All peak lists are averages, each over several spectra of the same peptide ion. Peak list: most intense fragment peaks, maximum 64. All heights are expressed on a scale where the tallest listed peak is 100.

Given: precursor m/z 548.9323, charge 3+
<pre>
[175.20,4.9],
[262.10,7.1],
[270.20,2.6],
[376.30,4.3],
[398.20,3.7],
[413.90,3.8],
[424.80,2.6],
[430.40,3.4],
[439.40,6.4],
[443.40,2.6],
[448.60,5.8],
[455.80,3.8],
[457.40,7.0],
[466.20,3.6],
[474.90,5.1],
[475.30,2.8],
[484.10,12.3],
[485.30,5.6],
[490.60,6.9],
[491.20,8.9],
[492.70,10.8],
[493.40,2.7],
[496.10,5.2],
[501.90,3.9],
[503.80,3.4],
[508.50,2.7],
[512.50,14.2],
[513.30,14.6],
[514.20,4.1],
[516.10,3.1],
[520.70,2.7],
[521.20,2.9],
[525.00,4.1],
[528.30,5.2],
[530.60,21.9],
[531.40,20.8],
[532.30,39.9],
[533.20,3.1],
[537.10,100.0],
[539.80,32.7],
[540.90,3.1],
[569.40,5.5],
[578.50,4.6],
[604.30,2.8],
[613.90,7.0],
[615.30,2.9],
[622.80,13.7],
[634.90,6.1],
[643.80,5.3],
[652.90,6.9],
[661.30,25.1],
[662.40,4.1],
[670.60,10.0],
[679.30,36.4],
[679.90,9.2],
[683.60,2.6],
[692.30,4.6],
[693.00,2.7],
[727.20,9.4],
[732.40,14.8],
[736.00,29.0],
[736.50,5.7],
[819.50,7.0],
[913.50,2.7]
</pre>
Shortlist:
1) SSILSHNSSAGNIDDK (almost certain)
Elemental formula: C66H109N21O28 | Monoisotopic mass: 1643.7751 Da | Protein: Nucleoporin alm1 (alm1, Q9UTK5) | Residues: 622-637 | Stretches of unproven order: S5-S8, D15-K16
Labelled peaks:
<pre>
[175.20,4.9] [b2],
[262.10,7.1] [y2],
[270.20,2.6] [b3-H2O],
[376.30,4.3] [?],
[398.20,3.7] [?],
[413.90,3.8] [b8^2],
[424.80,2.6] [?],
[430.40,3.4] [?],
[439.40,6.4] [?],
[443.40,2.6] [?],
[448.60,5.8] [?],
[455.80,3.8] [?],
[457.40,7.0] [b9^2],
[466.20,3.6] [?],
[474.90,5.1] [?],
[475.30,2.8] [?],
[484.10,12.3] [?],
[485.30,5.6] [?],
[490.60,6.9] [?],
[491.20,8.9] [y14^3],
[492.70,10.8] [b10^2],
[493.40,2.7] [?],
[496.10,5.2] [?],
[501.90,3.9] [?],
[503.80,3.4] [?],
[508.50,2.7] [?],
[512.50,14.2] [b11-H2O^2],
[513.30,14.6] [?],
[514.20,4.1] [?],
[516.10,3.1] [?],
[520.70,2.7] [?],
[521.20,2.9] [?],
[525.00,4.1] [?],
[528.30,5.2] [?],
[530.60,21.9] [?],
[531.40,20.8] [?],
[532.30,39.9] [?],
[533.20,3.1] [?],
[537.10,100.0] [?],
[539.80,32.7] [?],
[540.90,3.1] [?],
[569.40,5.5] [?],
[578.50,4.6] [b12^2],
[604.30,2.8] [y5],
[613.90,7.0] [?],
[615.30,2.9] [?],
[622.80,13.7] [y12^2],
[634.90,6.1] [b13^2],
[643.80,5.3] [?],
[652.90,6.9] [?],
[661.30,25.1] [y6],
[662.40,4.1] [y6 M+1],
[670.60,10.0] [y13-H2O^2],
[679.30,36.4] [y13^2],
[679.90,9.2] [?],
[683.60,2.6] [?],
[692.30,4.6] [?],
[693.00,2.7] [?],
[727.20,9.4] [y14-H2O^2 or y14-NH3^2],
[732.40,14.8] [y7],
[736.00,29.0] [y14^2],
[736.50,5.7] [?],
[819.50,7.0] [y8],
[913.50,2.7] [b9]
</pre>

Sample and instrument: This one is from Schizosaccharomyces pombe. Note that fragmentation was by CID. Fragments were measured at unit resolution, so match them within 0.5 m/z.